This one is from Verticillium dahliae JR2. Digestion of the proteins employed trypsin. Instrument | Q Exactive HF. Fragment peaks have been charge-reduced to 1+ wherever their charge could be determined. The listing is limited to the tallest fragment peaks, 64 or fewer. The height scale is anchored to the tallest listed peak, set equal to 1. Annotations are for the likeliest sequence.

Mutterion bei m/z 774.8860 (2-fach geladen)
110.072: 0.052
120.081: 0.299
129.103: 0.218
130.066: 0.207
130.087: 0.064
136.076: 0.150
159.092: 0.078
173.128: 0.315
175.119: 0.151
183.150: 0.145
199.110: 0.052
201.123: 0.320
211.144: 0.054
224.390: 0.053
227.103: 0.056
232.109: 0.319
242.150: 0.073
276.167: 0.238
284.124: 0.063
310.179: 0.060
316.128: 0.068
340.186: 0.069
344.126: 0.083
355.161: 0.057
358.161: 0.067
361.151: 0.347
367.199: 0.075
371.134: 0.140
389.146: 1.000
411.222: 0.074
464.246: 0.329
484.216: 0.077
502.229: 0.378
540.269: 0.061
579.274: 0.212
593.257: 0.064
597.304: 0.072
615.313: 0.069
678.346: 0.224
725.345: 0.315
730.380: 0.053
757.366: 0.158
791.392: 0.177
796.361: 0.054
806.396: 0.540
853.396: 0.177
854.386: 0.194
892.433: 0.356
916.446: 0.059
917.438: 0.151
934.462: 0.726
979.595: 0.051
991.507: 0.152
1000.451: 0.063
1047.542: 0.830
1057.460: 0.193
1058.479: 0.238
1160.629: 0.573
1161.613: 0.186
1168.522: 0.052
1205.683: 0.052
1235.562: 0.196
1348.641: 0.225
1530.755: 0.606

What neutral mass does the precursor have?
1547.757 Da, the result of (m/z minus 1.00728) times 2.

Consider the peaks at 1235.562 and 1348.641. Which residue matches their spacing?
For a gap of 113.079, the match is leucine or isoleucine (L/I), with residue mass 113.084.

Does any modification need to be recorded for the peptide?
No, none to report.

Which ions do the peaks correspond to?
{"175.119": "y1", "276.167": "y2", "791.392": "y7", "892.433": "y8", "991.507": "y9", "1235.562": "y11", "1348.641": "y12", "201.123": "b2", "411.222": "b4-18", "540.269": "b5-18", "173.128": "a2"}

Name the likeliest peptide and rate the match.
TVLDEVTGELTDTR (highly likely, 90%)

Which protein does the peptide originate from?
Pre-mRNA-splicing factor RSE1 (VDGE_06427, A0A444RM15), residues 687 to 700 (shared; other genes: 1).